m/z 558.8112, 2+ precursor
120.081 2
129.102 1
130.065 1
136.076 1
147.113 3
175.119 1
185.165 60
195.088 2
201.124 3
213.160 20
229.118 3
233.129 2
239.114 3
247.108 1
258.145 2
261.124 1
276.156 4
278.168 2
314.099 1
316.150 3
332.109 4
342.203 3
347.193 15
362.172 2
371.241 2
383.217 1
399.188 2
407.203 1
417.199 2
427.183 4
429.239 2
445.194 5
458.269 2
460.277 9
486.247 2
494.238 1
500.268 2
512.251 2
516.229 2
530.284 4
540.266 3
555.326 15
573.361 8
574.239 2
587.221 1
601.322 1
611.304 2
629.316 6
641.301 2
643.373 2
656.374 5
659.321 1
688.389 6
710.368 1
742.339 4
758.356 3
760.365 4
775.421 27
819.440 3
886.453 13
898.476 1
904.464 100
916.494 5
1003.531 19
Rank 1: LVESDLLAEK
Confidence: secure
PTMs: none
Molecular formula: C49H85N11O18
Monoisotopic mass: 1115.6074 Da
Precursor mass error: +0.4 ppm
Share of listed intensity explained: 74%
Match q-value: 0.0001
Species: Trichoplusia ni
Residues the ladder does not order: none
Identified fragments: 904.464 y8; 185.165 a2; 775.421 y7; 213.160 b2; 1003.531 y9; 347.193 y3; 886.453 y8-H2O; 460.277 y4; 573.361 y5; 688.389 y6; 445.194 internal-ESDL; 276.156 y2; 332.109 internal-ESD; 147.113 y1; 229.118 internal-VE; 342.203 b3; 316.150 internal-VES; 201.124 internal-VE-CO; 258.145 y2-H2O; 429.239 b4; 129.102 y1-H2O; 314.099 internal-ESD-H2O

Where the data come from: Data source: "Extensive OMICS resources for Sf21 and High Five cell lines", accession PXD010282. Species in the dataset: Spodoptera frugiperda and Trichoplusia ni. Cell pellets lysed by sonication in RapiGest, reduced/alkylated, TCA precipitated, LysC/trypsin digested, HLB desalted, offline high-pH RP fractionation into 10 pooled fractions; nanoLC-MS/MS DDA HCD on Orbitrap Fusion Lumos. Sample conditions: strain: High Five; material: cells; extract: tryptic peptides, high pH reversed-phase prefractionated; method: MaxQuant Andromeda peak list, HCD FTMS. The proteins underwent trypsin digestion. The software merged each recognised isotope cluster into one peak at charge 1.